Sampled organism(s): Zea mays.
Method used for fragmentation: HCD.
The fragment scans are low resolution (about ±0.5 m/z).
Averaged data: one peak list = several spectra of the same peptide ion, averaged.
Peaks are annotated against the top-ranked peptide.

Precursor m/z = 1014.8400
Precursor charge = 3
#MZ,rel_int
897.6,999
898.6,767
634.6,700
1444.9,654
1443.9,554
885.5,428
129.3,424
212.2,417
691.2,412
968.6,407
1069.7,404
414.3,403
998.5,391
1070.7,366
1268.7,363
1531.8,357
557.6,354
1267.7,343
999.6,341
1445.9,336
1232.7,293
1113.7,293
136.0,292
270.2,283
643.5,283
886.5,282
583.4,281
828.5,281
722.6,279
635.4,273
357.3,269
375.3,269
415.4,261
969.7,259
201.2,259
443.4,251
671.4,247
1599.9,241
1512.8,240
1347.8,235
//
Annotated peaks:
136.0,imm Y
357.3,y3
414.3,y4
443.4,b9^2+
557.6,b11^2+
583.4,b5
643.5,b13^2+
671.4,y6
828.5,b8
885.5,b9
886.5,b9 13C
897.6,y8
968.6,y9
969.7,y9 13C
998.5,b10
1069.7,y10
1232.7,y11
1267.7,b13-18
1268.7,b13-17
1347.8,y12
1443.9,y28^2+
1444.9,y13
1445.9,y13 13C
1531.8,y14
Shortlist:
1. RVPDDSSAGIDATLLSPN[+0.9840]YTAPEAWGPLK (firm, 99%)
Formula: C135H208N34O46
Intensity explained: 61%
Order not fixed by the main ion series: V2-D5, S6-A8, A12-T13, P22-E23, A24-W25, P27-K29